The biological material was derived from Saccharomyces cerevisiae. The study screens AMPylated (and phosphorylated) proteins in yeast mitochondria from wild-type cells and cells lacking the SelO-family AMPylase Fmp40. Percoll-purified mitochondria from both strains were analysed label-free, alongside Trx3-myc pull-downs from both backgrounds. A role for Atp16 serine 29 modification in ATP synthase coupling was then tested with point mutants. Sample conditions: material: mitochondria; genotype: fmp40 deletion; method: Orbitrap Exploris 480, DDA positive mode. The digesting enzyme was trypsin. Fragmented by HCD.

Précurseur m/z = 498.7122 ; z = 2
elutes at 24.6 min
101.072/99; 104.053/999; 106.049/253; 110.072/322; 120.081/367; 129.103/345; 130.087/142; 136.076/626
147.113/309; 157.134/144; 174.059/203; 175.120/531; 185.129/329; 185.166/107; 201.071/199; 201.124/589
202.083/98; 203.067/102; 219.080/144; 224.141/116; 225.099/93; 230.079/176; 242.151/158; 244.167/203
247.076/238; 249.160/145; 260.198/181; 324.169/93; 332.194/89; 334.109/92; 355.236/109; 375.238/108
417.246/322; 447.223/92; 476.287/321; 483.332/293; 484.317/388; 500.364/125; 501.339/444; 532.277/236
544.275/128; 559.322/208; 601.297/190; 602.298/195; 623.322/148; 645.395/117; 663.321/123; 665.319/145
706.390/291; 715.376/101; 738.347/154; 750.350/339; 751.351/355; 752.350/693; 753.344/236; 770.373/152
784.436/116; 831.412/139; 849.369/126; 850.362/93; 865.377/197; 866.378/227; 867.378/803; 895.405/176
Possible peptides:
1. MDSMDLER - near certain
Mods: none
Calculated mass: 995.4052 Da
Precursor error: +4.6 ppm
Intensity explained: 21%
Bond coverage: 6 of 7
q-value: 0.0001
Species: Saccharomyces cerevisiae
Peak assignments: 104.053 Imm-M, 175.120 y1, 219.080 a2, 247.076 b2, 334.109 b3, 417.246 y3, 532.277 y4, 663.321 y5, 750.350 y6, 865.377 y7